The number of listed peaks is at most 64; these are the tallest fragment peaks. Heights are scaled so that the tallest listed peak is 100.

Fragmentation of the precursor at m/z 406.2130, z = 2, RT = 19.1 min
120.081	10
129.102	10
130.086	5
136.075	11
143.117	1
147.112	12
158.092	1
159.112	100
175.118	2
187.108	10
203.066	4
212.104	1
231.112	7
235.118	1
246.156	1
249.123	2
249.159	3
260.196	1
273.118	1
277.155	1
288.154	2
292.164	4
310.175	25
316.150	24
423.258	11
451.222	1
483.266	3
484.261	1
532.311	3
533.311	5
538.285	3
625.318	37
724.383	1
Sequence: SVSDLYK
Estimated confidence: 99%
Modified residues: none
Monoisotopic mass: 810.4123 Da
Precursor mass error: -1.1 ppm
Explained intensity: 86%
Cleavages seen: 6 of 6
Peak assignments:
120.081	10 (?)
129.102	10 (y1-H2O)
130.086	5 (y1-NH3)
136.075	11 (imm(Y))
143.117	1 (?)
147.112	12 (y1)
158.092	1 (?)
159.112	100 (a2)
175.118	2 (?)
187.108	10 (b2)
203.066	4 (int SD)
212.104	1 (?)
231.112	7 (?)
235.118	1 (?)
246.156	1 (?)
249.123	2 (?)
249.159	3 (int LY-CO)
260.196	1 (?)
273.118	1 (?)
277.155	1 (int LY)
288.154	2 (?)
292.164	4 (y2-H2O)
310.175	25 (y2)
316.150	24 (int SDL)
423.258	11 (y3)
451.222	1 (?)
483.266	3 (?)
484.261	1 (?)
532.311	3 (?)
533.311	5 (?)
538.285	3 (y4)
625.318	37 (y5)
724.383	1 (y6)

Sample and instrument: Sample organism: Homo sapiens. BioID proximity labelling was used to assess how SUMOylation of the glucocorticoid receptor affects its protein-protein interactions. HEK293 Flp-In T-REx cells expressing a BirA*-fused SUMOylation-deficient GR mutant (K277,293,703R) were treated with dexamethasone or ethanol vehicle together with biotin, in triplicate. Conditions of this sample: strain: Flp-In 293 T-REx; material: cells; genotype: BirA*-GR3KR SUMOylation-deficient glucocorticoid receptor (K277,293,703R), tetracycline-inducible; treatment: dexamethasone; time: 6 h; extract: Strep-Tactin biotin pull-down. Protease for the digest: trypsin. Fragmentation: HCD; instrument: LTQ Orbitrap Elite.